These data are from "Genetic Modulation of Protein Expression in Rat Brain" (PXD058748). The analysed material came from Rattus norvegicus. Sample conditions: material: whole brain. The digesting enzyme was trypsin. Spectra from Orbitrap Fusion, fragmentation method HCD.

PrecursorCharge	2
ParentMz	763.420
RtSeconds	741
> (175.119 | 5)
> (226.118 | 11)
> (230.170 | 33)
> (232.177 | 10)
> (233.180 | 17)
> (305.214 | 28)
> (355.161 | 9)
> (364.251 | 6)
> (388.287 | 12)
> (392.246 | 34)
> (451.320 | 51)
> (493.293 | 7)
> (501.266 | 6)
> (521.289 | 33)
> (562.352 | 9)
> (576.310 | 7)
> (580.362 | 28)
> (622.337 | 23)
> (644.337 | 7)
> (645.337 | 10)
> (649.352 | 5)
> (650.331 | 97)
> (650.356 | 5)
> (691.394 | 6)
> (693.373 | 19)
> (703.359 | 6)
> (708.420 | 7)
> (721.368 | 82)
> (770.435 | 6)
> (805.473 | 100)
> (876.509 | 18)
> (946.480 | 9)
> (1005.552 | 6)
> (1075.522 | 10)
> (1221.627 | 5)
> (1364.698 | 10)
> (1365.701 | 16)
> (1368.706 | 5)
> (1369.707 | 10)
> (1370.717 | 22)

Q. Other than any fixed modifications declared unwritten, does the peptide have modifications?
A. Yes. Mods: a TMTpro tag on the N-terminus and a TMTpro tag on K8.

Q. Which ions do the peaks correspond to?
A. 451.320 y1, 580.362 y2, 708.420 y3, 805.473 y4, 876.509 y5, 1005.552 y6, 392.246 b1, 521.289 b2, 650.331 b3, 721.368 b4, 946.480 b6, 1075.522 b7, 562.352 y2-H2O, 691.394 y3-NH3, 703.359 b4-H2O, 364.251 a1, 493.293 a2, 622.337 a3, 693.373 a4, 226.118 internal PQ, 355.161 internal PQE, 305.214 intact tag

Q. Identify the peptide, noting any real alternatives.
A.
#1 (+304.21)-SEEAPQEK(+304.21), probability 0.99

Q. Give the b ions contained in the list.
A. b1, b2, b3, b4, b6 and b7.

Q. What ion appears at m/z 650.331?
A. m/z 650.331, ion b3, the first 3 residues (SEE), charge 1+.

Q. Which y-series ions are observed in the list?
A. y1, y2, y3, y4, y5 and y6.